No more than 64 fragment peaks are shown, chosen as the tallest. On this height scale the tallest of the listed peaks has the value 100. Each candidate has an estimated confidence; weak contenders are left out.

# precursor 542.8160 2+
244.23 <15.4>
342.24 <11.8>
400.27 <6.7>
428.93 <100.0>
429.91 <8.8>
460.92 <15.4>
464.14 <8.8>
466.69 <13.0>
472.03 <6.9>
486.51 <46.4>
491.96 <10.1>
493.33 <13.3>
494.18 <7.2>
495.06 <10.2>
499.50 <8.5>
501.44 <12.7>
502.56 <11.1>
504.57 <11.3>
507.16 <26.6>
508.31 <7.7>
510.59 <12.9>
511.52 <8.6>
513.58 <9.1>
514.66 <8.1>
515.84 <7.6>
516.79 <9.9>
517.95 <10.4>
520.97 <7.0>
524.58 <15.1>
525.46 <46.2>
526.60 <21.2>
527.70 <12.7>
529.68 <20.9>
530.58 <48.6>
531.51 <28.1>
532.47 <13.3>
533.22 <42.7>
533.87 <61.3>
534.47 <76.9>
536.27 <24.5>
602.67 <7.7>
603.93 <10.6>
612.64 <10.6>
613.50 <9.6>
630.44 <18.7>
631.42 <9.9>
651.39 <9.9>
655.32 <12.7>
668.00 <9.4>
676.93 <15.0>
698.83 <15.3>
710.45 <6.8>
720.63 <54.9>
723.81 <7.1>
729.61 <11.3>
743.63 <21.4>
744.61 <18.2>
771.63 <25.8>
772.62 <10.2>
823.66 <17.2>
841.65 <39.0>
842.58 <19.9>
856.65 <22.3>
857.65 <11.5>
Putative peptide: IDIIEKEPK
Match probability: 99%
Modified residues: none
Chemical formula: C49H85N11O16
Calculated monoisotopic mass: 1083.6176 Da
Error: -0.1 ppm
Backbone bonds with an ion: 6 of 8
From protein: 40S ribosomal protein S19 (SELMODRAFT_153225, D8S7K0)
Position in protein: 112-120
Organism: Selaginella moellendorffii
Neutral mass: 1083.617 Da
Fragment assignments:
| m/z | ion |
|---|---|
| 244.23 | y2 |
| 501.44 | y4 |
| 630.44 | y5 |
| 743.63 | y6 |
| 856.65 | y7 |
| 428.93 | y7++ |
| 486.51 | y8++ |
| 342.24 | b3 |
| 841.65 | b7 |
| 823.66 | b7-H2O |
| 533.87 | precursor-H2O++ |
| 631.42 | y5 13C |
| 842.58 | b7 13C |
| 857.65 | y7 13C |

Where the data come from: Species sampled: Selaginella moellendorffii. Recorded for this sample: run type: fraction series; material: green tissue; extract: native protein extract, size exclusion chromatography; fraction: SEC fraction 05. The proteins had been digested by trypsin. The measurements were made on Orbitrap Fusion Lumos. Fragment masses are of low resolution, good to about 0.5 m/z.